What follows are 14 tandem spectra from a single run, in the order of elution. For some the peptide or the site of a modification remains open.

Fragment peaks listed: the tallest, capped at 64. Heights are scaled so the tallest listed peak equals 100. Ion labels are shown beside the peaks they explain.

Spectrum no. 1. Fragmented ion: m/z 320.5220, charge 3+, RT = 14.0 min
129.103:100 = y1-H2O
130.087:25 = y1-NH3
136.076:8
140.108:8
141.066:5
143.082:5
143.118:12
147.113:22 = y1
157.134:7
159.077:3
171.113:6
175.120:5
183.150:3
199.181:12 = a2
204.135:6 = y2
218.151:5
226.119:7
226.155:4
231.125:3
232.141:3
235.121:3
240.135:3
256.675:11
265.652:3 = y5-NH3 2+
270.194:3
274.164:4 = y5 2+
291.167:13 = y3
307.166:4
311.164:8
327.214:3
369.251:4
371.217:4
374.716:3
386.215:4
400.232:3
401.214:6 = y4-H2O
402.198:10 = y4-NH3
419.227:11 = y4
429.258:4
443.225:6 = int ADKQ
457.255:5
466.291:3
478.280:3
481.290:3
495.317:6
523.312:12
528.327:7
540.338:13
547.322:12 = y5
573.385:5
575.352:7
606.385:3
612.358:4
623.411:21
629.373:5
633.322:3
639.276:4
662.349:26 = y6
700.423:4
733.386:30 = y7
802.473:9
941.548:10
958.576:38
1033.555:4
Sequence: IIADKQSGK - high, 99%
Modified residues: none
Precursor mass error: -0.6 ppm
Share of listed intensity explained: 48%
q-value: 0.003
Order not shown by the fragments: none

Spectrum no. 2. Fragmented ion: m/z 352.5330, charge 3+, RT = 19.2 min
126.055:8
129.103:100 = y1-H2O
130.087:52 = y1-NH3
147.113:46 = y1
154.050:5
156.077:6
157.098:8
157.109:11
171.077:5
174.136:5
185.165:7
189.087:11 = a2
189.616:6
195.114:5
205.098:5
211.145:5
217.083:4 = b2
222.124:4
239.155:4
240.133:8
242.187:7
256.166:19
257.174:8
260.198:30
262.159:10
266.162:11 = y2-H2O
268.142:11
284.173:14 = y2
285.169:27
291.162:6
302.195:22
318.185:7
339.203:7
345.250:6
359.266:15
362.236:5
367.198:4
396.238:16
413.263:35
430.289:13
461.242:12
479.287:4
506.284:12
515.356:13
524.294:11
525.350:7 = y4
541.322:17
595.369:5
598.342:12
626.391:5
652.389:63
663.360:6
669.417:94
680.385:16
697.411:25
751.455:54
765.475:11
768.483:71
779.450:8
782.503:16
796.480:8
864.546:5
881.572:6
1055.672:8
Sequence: SENSLIKHK - medium, 65% or none of these - very low, 35%
Probably co-isolated: RQKQGVVLK (3+), giving y2 260.198; b2 285.169; y3 359.266; b3 413.263; y5 515.356; b4 541.322; b5 598.342; b6 697.411; b7 796.480

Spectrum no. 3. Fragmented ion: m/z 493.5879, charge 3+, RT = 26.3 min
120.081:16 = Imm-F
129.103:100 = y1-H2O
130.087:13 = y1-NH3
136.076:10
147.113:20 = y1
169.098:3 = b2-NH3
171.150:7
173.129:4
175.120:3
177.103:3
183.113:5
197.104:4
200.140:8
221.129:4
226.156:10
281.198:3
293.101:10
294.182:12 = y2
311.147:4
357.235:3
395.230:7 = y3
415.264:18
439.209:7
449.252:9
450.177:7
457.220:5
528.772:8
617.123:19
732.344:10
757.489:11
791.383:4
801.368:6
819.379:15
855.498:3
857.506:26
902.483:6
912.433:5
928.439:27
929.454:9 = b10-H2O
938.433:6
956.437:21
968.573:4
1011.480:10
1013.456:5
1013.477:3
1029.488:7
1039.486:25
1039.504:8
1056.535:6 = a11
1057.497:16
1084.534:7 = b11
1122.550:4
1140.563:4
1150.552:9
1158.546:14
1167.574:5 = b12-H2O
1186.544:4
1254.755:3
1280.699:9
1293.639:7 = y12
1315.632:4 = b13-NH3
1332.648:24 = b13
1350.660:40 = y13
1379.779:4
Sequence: KGFGRGGAESHTFK - fairly high, 90%
Modified residues: none
Precursor mass error: -0.5 ppm
Share of listed intensity explained: 39%
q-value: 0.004
Order not shown by the fragments: F3-H11

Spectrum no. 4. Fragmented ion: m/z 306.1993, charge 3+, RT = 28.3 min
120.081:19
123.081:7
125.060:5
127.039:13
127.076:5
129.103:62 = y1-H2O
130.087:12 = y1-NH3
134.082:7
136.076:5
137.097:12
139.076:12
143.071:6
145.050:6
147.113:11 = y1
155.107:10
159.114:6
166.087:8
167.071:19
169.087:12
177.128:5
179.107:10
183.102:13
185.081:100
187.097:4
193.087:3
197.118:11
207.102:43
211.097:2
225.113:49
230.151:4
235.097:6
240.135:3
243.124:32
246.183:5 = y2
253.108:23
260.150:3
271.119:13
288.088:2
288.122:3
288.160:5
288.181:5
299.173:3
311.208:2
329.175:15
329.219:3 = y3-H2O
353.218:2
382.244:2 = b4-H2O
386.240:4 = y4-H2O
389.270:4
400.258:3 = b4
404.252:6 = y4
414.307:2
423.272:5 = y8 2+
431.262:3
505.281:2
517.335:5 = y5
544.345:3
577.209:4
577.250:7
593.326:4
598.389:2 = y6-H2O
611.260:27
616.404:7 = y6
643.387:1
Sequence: ATKVLGTVK - fairly high, 90%
Modified residues: none
Precursor mass error: +0.8 ppm
Share of listed intensity explained: 18%
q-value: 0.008
Order not shown by the fragments: T2-K3, G6-T7

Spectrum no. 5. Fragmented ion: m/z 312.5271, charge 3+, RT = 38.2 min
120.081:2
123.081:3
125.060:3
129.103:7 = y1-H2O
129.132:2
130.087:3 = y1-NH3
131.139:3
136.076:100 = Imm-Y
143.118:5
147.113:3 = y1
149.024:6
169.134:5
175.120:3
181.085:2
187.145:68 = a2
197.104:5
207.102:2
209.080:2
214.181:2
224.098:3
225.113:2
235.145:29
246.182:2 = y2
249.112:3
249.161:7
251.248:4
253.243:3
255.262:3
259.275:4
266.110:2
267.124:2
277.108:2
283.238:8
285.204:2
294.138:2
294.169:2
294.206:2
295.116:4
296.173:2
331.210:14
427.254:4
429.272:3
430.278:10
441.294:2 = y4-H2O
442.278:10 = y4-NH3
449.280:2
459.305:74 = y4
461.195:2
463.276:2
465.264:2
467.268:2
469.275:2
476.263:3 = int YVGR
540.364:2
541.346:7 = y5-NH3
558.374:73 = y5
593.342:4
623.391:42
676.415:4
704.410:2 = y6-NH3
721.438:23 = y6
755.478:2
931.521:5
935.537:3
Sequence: TIYVGRVK - high, 98%
Modified residues: none
Precursor mass error: -0.6 ppm
Share of listed intensity explained: 61%
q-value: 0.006
Order not shown by the fragments: T1-I2, G5-R6

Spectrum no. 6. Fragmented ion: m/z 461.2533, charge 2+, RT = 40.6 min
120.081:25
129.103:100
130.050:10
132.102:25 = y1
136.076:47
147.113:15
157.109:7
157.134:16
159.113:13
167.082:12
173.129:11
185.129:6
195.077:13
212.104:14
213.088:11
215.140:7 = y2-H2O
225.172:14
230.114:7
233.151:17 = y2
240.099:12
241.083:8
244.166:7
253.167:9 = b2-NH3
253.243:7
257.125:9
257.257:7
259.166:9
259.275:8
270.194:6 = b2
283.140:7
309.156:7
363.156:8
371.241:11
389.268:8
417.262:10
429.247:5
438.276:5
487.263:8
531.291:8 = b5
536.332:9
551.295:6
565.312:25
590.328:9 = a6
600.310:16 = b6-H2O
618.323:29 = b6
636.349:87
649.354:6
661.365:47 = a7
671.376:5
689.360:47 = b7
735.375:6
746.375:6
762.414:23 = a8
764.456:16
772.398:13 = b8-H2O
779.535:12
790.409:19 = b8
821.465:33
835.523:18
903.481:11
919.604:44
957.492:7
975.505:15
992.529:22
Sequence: RLSSSSATL - fairly high, 90%
Modified residues: none
Precursor mass error: -0.7 ppm
Share of listed intensity explained: 26%
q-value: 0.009
Order not shown by the fragments: R1-L2

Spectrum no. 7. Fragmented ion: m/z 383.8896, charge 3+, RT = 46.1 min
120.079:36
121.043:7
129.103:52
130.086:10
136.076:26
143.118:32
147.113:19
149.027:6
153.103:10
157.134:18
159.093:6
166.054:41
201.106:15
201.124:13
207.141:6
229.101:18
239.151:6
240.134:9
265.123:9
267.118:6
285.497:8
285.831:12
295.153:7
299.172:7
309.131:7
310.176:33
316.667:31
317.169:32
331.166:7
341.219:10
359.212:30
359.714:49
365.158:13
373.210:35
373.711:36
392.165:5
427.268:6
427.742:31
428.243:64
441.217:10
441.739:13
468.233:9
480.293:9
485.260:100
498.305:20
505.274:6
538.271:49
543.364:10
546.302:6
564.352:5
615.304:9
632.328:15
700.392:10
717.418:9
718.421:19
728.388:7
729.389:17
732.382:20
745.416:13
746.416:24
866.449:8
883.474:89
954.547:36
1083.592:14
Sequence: no confident match

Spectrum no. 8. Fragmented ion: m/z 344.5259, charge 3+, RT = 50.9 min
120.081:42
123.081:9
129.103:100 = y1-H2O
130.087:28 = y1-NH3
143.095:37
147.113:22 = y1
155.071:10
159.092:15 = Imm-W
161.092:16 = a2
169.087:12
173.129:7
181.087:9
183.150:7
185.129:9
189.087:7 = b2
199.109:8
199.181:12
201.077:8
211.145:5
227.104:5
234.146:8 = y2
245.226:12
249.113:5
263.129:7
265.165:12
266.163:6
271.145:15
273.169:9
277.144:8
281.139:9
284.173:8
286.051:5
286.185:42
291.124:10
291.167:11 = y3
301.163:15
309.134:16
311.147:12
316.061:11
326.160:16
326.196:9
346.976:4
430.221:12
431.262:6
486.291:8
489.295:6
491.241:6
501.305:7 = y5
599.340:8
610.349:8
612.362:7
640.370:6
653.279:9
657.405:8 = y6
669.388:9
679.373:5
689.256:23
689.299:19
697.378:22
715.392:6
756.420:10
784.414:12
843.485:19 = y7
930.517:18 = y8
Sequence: TSWRPLGSK - high, 99%
Modified residues: none
Precursor mass error: -0.1 ppm
Share of listed intensity explained: 30%
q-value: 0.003
Order not shown by the fragments: P5-L6

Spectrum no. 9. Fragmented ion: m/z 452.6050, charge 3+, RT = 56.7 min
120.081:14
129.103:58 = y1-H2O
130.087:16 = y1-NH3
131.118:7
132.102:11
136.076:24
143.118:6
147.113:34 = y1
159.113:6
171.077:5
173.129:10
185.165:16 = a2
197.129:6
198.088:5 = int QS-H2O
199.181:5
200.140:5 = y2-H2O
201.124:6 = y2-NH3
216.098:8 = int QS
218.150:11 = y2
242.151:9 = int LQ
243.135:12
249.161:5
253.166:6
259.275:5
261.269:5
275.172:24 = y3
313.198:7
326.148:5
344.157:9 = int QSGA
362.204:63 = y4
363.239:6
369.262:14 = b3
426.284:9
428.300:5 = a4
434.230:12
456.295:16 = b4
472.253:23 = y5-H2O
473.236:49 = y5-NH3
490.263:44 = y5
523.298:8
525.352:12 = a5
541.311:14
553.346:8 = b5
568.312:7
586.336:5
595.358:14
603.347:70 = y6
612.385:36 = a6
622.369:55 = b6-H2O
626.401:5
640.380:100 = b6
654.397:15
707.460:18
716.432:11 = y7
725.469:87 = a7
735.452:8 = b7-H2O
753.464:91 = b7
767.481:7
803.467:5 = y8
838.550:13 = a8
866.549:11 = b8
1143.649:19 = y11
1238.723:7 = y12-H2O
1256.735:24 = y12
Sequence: VIRSPSLLQSGAK - high, 99%
Modified residues: none
Precursor mass error: -0.1 ppm
Share of listed intensity explained: 79%
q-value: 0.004
Order not shown by the fragments: none

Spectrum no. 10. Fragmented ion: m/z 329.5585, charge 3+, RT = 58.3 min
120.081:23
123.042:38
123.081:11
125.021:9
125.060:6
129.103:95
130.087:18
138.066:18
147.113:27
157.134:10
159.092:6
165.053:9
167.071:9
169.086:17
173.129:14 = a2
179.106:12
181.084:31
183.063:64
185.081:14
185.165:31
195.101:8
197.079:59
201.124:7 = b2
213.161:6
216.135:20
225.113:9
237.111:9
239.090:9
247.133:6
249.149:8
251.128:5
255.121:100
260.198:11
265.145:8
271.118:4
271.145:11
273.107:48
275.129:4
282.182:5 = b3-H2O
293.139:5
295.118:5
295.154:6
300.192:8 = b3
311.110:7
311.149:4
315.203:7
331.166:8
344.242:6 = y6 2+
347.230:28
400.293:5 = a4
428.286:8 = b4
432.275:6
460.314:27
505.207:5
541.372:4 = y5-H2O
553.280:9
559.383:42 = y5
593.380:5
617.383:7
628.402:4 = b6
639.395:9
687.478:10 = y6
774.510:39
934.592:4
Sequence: TVVKSLLKV - low, 60% or IVSSILKVK - very low, 20% or none of these - very low, 20%

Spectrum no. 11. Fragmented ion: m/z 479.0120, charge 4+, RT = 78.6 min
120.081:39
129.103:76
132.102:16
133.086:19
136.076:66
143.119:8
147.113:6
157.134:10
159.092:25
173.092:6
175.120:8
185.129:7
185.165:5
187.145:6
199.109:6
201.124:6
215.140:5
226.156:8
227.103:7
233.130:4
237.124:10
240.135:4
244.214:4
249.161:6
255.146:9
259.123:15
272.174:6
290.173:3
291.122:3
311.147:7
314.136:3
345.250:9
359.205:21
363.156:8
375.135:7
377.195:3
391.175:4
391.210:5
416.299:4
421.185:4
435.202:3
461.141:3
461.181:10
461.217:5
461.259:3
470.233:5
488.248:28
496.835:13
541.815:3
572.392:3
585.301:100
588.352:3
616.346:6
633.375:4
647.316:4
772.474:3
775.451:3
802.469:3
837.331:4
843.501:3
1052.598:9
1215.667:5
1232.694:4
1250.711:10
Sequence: no confident match

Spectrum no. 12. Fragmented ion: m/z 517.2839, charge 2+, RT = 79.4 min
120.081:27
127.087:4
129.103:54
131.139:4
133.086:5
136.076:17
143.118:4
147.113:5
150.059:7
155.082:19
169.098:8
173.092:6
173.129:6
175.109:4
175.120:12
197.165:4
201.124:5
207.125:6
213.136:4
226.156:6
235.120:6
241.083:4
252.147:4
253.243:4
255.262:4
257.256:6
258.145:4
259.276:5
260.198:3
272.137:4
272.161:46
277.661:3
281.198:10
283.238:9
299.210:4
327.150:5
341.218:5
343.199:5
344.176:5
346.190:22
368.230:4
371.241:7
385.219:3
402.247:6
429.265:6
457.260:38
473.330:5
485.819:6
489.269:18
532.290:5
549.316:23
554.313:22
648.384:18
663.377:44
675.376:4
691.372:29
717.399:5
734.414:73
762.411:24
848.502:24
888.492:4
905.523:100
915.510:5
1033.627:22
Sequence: none found

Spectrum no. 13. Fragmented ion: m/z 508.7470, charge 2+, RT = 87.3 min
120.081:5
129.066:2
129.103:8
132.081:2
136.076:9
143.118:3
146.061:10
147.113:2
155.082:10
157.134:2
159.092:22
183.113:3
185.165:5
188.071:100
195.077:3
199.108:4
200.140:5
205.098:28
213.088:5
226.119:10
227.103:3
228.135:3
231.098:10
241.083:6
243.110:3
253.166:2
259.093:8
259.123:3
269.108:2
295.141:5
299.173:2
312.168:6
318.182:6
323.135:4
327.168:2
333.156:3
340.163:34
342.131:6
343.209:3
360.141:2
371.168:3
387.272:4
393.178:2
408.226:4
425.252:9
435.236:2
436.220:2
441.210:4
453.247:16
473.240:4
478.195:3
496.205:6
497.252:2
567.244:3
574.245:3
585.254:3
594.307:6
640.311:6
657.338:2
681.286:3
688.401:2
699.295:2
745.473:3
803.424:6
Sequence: not identified

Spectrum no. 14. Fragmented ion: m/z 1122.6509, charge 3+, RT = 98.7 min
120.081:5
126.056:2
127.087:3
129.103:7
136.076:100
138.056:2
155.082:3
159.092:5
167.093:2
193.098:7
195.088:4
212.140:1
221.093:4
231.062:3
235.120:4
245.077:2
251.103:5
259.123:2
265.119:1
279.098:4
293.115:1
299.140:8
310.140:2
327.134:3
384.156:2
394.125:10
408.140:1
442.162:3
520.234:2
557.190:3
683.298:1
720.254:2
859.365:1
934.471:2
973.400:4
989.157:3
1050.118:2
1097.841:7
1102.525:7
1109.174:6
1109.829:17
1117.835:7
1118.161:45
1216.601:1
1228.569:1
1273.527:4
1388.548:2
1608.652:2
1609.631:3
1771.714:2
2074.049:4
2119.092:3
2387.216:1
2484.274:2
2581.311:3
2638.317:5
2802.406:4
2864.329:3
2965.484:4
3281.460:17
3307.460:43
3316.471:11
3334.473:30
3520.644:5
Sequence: no peptide assigned

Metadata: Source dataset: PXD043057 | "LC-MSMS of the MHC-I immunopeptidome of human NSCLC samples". Sample organism: Homo sapiens. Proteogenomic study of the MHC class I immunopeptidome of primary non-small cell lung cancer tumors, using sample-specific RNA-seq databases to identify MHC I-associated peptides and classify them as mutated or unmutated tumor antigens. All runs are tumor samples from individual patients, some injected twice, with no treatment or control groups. Sample conditions: material: lung tumor tissue; clinical group: non-small cell lung carcinoma; extract: MHC class I immunoprecipitation (W6/32), eluted peptides. These are peptides measured without any protease digest. Instrument | orbitrap.